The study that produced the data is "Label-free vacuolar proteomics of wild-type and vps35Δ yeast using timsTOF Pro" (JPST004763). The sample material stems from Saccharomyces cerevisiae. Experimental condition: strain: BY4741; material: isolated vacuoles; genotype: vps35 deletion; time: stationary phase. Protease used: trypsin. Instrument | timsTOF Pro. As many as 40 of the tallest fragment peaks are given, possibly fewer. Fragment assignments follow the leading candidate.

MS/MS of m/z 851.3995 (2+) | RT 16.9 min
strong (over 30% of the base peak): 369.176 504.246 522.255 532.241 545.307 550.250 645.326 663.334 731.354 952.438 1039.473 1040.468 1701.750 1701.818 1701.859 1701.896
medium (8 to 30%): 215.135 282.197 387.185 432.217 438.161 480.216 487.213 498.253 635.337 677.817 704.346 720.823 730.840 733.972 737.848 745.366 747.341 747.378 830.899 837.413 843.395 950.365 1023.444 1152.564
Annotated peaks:
432.217 → y3
545.307 → y4
837.413 → y6
952.438 → y7
1039.473 → y8
1152.564 → y9
387.185 → b4
550.250 → b5
663.334 → b6
677.817 → y11-H2O 2+
369.176 → b4-H2O
532.241 → b5-H2O
645.326 → b6-H2O
215.135 → a2
522.255 → a5
635.337 → a6
1040.468 → y8 isotope
ID: EISGYLSDEYLQER
Match probability: 99%
Mods: none
Formula: C74H112N18O28
Monoisotopic mass: 1700.7893 Da
Matched intensity: 48%
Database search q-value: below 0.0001
Order not fixed by the main ion series: E1-G4, E9-Y10, Q12-R14